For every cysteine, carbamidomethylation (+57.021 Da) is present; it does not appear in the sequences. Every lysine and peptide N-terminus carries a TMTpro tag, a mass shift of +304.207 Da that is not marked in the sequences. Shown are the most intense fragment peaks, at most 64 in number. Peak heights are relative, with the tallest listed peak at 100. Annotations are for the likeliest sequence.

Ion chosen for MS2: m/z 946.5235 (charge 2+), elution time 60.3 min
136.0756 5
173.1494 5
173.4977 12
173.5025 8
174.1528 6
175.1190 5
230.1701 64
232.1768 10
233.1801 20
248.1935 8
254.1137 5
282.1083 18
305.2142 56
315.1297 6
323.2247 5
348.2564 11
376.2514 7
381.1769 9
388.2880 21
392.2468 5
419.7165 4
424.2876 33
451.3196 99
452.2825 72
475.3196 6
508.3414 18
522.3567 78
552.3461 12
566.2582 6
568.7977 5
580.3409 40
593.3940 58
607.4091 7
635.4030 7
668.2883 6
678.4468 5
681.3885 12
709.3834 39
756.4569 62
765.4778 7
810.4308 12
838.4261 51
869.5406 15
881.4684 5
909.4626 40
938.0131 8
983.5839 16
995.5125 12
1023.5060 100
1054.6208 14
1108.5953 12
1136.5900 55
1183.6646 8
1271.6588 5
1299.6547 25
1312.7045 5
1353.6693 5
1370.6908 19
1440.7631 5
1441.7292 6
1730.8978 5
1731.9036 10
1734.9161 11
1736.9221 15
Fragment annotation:
451.3196 y1
522.3567 y2
593.3940 y3
756.4569 y4
869.5406 y5
983.5839 y6
1054.6208 y7
1183.6646 y8
1312.7045 y9
1440.7631 y10
452.2825 b1
580.3409 b2
709.3834 b3
838.4261 b4
909.4626 b5
1023.5060 b6
1136.5900 b7
1299.6547 b8
1370.6908 b9
1441.7292 b10
1353.6693 b9-NH3
424.2876 a1
552.3461 a2
681.3885 a3
810.4308 a4
881.4684 a5
995.5125 a6
1108.5953 a7
1271.6588 a8
938.0131 precursor-NH3++
315.1297 EAN internal
136.0756 imm(Y)
305.2142 tag ion
Candidate: FQEEANLYAAK
Confidence in the match: low
Could also be: FQEEANIYAAK [low]
Mass alone cannot separate the I and L versions.

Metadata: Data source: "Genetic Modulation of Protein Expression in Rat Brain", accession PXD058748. The analysed material came from Rattus norvegicus. Conditions of this sample: material: whole brain. Digest: trypsin. Instrument and fragmentation method: Orbitrap Fusion, HCD.